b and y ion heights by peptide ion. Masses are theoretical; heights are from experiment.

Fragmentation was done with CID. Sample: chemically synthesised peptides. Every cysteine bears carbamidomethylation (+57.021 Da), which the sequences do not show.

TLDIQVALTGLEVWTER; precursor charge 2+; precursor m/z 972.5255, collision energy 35
- 330.166: 5 "b3"
- 405.209: 29 "y3"
- 443.250: 12 "b4"
- 495.256: 3 "y8^2"
- 571.309: 4 "b5"
- 591.289: 82 "y4"
- 602.322: 2 "y10^2"
- 670.377: 12 "b6"
- 687.375: 4 "y12^2"
- 690.357: 27 "y5"
- 741.414: 19 "b7"
- 751.404: 19 "y13^2"
- 807.946: 9 "y14^2"
- 819.400: 38 "y6"
- 854.498: 28 "b8"
- 865.460: 11 "y15^2"
- 922.002: 5 "y16^2"
- 932.484: 27 "y7"
- 955.546: 58 "b9"
- 989.505: 100 "y8"
- 1012.567: 8 "b10"
- 1090.553: 74 "y9"
- 1125.651: 19 "b11"
- 1203.637: 41 "y10"
- 1254.694: 23 "b12"
- 1274.674: 42 "y11"
- 1353.762: 48 "b13"
- 1373.742: 12 "y12"
- 1501.801: 31 "y13"
- 1539.842: 30 "b14"
- 1614.885: 4 "y14"
- 1640.889: 5 "b15"
- 1729.912: 2 "y15"
- 1769.932: 4 "b16"

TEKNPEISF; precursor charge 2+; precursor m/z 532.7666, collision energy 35
- 166.086: 15 "y1"
- 231.098: 18 "b2"
- 237.121: 1 "b4^2"
- 253.118: 68 "y2"
- 350.169: 4 "b6^2"
- 359.193: 3 "b3"
- 366.202: 9 "y3"
- 406.711: 28 "b7^2"
- 450.227: 43 "b8^2"
- 473.235: 15 "b4"
- 482.243: 3 "y8^2"
- 495.245: 2 "y4"
- 570.288: 1 "b5"
- 592.298: 12 "y5"
- 699.331: 16 "b6"
- 706.341: 7 "y6"
- 812.415: 100 "b7"
- 834.436: 54 "y7"
- 899.447: 16 "b8"
- 963.478: 1 "y8"

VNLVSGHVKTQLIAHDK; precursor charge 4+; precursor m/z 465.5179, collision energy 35
- 147.113: 1 "y1"
- 157.417: 1 "y4^3"
- 195.111: 1 "y5^3"
- 200.103: 1 "y3^2"
- 214.119: 10 "b2"
- 235.622: 1 "y4^2"
- 262.140: 1 "y2"
- 275.492: 1 "y7^3"
- 292.164: 1 "y5^2"
- 309.175: 1 "y8^3"
- 312.187: 1 "b9^3"
- 327.203: 4 "b3"
- 345.870: 1 "b10^3"
- 348.706: 1 "y6^2"
- 354.195: 1 "b7^2"
- 388.556: 1 "b11^3"
- 399.199: 1 "y3"
- 403.730: 1 "b8^2"
- 412.735: 2 "y7^2"
- 426.251: 2 "b12^3"
- 426.271: 2 "b4"
- 430.582: 3 "y11^3"
- 449.589: 3 "y12^3"
- 470.236: 1 "y4"
- 478.600: 46 "y13^3"
- 487.624: 1 "b14^3"
- 511.623: 38 "y14^3"
- 513.303: 1 "b5"
- 518.301: 1 "b10^2"
- 527.306: 1 "y9^2"
- 533.311: 1 "b15^3"
- 549.318: 100 "y15^3"
- 570.325: 1 "b6"
- 571.653: 2 "b16^3"
- 576.840: 2 "y10^2"
- 583.320: 2 "y5"
- 587.332: 38 "y16^3"
- 638.872: 1 "b12^2"
- 645.370: 1 "y11^2"
- 673.881: 1 "y12^2"
- 695.414: 1 "b13^2"
- 696.404: 1 "y6"
- 707.383: 1 "b7"
- 717.397: 4 "y13^2"
- 766.931: 4 "y14^2"
- 799.462: 1 "b15^2"
- 806.452: 1 "b8"
- 823.473: 1 "y15^2"
- 824.462: 1 "y7"
- 880.494: 1 "y16^2"
- 925.510: 1 "y8"
- 1035.595: 1 "b10"
- 1053.605: 1 "y9"
- 1389.821: 1 "b13"